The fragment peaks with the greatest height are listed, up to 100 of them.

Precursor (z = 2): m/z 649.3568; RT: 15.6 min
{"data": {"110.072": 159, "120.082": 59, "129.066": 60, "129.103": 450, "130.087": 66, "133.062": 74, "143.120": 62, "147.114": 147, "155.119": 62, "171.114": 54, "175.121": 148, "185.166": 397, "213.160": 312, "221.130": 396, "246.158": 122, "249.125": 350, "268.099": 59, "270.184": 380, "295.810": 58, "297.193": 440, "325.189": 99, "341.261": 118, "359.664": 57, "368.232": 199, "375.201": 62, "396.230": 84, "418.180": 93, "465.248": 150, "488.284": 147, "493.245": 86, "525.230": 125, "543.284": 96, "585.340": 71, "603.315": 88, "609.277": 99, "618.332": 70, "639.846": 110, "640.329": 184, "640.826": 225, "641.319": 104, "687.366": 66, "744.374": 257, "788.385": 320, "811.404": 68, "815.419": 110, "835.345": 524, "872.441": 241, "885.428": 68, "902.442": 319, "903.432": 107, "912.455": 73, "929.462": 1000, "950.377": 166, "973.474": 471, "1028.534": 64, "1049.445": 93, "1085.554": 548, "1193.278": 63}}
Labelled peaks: {"y1": 175.121, "y6": 687.366, "y7": 744.374, "y8": 815.419, "y9": 872.441, "y10": 929.462, "y11": 1028.534, "y12": 1085.554, "y12^2": 543.284, "b2": 213.160, "b3": 270.184, "a2": 185.166}
Leading candidate: VIGVGGAGNNAVNR
Confidence: almost certain
Mods: none
Monoisotopic mass: 1296.6898 Da
Backbone bonds with an ion: 8 of 13
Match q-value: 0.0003

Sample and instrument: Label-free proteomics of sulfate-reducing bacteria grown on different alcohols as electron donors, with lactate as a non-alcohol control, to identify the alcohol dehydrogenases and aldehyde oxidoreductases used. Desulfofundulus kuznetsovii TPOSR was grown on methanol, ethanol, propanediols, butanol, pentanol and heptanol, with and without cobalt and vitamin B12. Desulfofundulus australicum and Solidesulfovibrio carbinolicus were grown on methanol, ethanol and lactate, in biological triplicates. Recorded for this sample: material: cells; genotype: wild type; treatment: electron donor: methanol; dose: 20 mM; medium: sulfate basal medium with cobalt and vitamin B12; time: mid-exponential phase. Cleaved with trypsin. Instrument: Orbitrap Exploris 480; fragmentation: HCD.